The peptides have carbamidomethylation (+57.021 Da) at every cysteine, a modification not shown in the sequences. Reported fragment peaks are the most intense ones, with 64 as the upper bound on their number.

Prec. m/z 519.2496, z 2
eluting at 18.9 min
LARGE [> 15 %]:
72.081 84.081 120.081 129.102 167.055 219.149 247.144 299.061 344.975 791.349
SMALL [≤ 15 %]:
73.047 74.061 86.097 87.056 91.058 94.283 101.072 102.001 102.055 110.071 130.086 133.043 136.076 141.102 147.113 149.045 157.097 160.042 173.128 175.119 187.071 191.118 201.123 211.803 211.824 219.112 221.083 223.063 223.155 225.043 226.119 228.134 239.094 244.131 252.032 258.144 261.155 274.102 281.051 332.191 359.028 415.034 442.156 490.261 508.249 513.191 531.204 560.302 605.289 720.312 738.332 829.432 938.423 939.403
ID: VFADDGTANK
Match probability: 99%
Alternatives: none
Modified residues: none | Calculated monoisotopic mass: 1036.4825 Da | Intensity explained: 54% | Bond coverage: 8 of 9 | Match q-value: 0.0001 | Order taken from the database: G6-T7
Peak identities: Imm-V at 72.081, Imm-T at 74.061, Imm-K-17 at 84.081, Imm-N at 87.056, Imm-F at 120.081, y1-18 at 129.102, y1-17 at 130.086, y1 at 147.113, AD internal at 187.071, FA-28 internal at 191.118, FA internal at 219.112, a2 at 219.149, y2-17 at 244.131, b2 at 247.144, y2 at 261.155, DGT internal at 274.102, y3 at 332.191, y5 at 490.261, y6 at 605.289, y7 at 720.312, y8 at 791.349, y9 at 938.423

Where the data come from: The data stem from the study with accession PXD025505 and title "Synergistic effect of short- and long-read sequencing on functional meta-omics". Recorded for this sample: organism: human gut metagenome; material: feces; clinical group: healthy; extract: protein fraction from sequential DNA/RNA/protein extraction, in-gel tryptic digest. Protease: trypsin. Instrument: Q Exactive HF.